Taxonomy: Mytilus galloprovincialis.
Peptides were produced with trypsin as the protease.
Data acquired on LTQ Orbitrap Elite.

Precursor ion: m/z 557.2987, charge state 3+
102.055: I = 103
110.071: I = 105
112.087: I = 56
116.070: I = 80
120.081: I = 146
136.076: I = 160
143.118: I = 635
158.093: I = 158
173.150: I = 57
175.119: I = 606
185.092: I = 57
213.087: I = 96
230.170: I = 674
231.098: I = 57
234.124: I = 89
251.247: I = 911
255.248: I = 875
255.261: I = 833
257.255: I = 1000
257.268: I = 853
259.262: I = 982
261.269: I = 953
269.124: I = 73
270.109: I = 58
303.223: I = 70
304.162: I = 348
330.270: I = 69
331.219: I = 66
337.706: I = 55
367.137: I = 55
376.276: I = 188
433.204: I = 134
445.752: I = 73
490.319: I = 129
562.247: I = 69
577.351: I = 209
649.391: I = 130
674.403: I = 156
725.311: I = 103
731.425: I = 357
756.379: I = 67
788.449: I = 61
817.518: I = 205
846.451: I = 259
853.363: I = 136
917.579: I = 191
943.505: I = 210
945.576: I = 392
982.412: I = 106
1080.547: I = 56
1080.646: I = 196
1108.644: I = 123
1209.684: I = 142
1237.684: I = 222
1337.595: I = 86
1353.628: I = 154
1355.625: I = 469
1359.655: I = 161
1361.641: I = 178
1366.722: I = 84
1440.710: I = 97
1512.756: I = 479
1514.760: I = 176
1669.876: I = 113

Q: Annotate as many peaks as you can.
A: [(175.119, "y1"), (304.162, "y2"), (433.204, "y3"), (562.247, "y4"), (725.311, "y5"), (853.363, "y6"), (982.412, "y7"), (331.219, "b1"), (817.518, "b3"), (945.576, "b4"), (1108.644, "b5"), (1237.684, "b6"), (1366.722, "b7"), (158.093, "y1-NH3"), (303.223, "a1"), (917.579, "a4"), (1080.646, "a5"), (1209.684, "a6"), (1669.876, "precursor"), (102.055, "imm. E"), (112.087, "imm. R-NH3"), (136.076, "imm. Y"), (230.170, "cleaved tag")]

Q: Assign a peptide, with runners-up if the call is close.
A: [+229.1629]-TK[+229.1629]EQYEEER (0.99)

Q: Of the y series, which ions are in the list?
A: y1, y2, y3, y4, y5, y6 and y7.

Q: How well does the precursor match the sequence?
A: With a calculated m/z of 557.2981, the error comes to +1.1 ppm.